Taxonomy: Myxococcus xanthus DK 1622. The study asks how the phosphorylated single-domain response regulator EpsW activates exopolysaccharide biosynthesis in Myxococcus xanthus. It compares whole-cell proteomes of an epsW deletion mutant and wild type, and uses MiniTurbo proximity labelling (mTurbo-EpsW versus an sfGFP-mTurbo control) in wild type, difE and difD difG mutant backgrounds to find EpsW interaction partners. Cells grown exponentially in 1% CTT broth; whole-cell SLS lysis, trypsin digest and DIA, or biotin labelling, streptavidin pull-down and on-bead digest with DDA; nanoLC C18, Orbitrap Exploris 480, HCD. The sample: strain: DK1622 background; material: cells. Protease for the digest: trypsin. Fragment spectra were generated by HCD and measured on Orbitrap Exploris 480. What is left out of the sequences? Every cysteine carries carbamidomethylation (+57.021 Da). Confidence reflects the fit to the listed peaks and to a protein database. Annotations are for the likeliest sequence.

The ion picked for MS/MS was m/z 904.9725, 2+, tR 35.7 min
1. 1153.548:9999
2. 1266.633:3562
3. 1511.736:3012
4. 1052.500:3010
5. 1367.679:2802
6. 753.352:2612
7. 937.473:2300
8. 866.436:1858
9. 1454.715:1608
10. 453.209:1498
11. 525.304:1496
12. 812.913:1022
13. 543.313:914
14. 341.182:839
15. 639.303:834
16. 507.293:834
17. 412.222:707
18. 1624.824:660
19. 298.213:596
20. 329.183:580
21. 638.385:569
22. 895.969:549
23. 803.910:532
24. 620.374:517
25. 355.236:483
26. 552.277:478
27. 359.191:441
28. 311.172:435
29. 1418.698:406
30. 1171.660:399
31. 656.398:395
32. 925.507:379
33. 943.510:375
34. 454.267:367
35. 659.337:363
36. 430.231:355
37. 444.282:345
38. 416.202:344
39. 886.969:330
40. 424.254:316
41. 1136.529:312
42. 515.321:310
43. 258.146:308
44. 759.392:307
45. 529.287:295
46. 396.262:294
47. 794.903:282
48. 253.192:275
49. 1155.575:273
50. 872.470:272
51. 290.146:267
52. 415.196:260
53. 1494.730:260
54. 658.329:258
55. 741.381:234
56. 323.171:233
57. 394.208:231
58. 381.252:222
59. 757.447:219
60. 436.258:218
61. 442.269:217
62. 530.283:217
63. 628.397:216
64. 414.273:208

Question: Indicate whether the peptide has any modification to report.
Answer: No modifications to list.

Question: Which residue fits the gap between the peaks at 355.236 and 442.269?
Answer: For a gap of 87.033, the match is serine (S), with residue mass 87.032.

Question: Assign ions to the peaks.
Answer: 1153.548 (y10), 1266.633 (y11), 1511.736 (y14), 1052.500 (y9), 1367.679 (y12), 753.352 (y6), 937.473 (y8), 866.436 (y7), 1454.715 (y13), 453.209 (y3), 525.304 (b6-H2O), 812.913 (y15++), 543.313 (b6), 1624.824 (y15), 298.213 (b3), 329.183 (ALGS internal), 638.385 (b7-H2O), 895.969 (parent-H2O++), 803.910 (y15-H2O++), 355.236 (b4), 552.277 (y4), 359.191 (LGST internal), 656.398 (b7), 925.507 (b10-H2O), 943.510 (b10), 424.254 (b5-H2O), 1136.529 (y10-NH3), 515.321 (a6), 258.146 (LGS internal), 872.470 (b9), 290.146 (y2), 757.447 (b8), 442.269 (b5), 414.273 (a5)

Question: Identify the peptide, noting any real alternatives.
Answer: IALGSTITDAINSVYDR - confident, 99%

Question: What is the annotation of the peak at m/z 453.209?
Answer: For m/z 453.209, the assignment is y3: the last 3 residues (YDR), charge 1+.